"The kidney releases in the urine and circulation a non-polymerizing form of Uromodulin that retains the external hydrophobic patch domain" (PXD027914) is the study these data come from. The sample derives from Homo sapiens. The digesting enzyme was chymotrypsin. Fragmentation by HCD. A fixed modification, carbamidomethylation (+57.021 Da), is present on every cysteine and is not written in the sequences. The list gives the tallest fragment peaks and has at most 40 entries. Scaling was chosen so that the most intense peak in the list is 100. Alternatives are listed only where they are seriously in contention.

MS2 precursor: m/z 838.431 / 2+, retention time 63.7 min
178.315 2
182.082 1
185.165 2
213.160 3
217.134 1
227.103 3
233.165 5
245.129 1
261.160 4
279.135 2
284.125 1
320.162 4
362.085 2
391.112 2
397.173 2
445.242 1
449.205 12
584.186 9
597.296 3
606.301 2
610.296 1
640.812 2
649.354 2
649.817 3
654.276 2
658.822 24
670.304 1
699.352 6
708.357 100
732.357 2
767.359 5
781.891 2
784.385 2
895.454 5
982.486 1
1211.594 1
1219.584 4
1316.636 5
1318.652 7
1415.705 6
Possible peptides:
- IFPPSDEQLKSGTASV, 90%
Molecular formula: C74H118N18O26
Theoretical neutral mass: 1674.8465 Da
Matched intensity: 57%
Cleavages seen: 4 of 15
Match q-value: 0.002
Precursor neutral mass: 1674.847 Da
Cleavage: one end was not made by the enzyme
Order not fixed by the main ion series: P4-L9, K10-V16
Annotation:
217.134 → internal FP-CO
233.165 → a(2)
245.129 → internal FP
261.160 → b(2)
397.173 → internal PPSD
649.354 → y(7)
654.276 → internal PPSDEQ
670.304 → internal PSDEQL
699.352 → y(14)-H2O^2+
708.357 → y(14)^2+
781.891 → y(15)^2+
1318.652 → y(13)
1415.705 → y(14)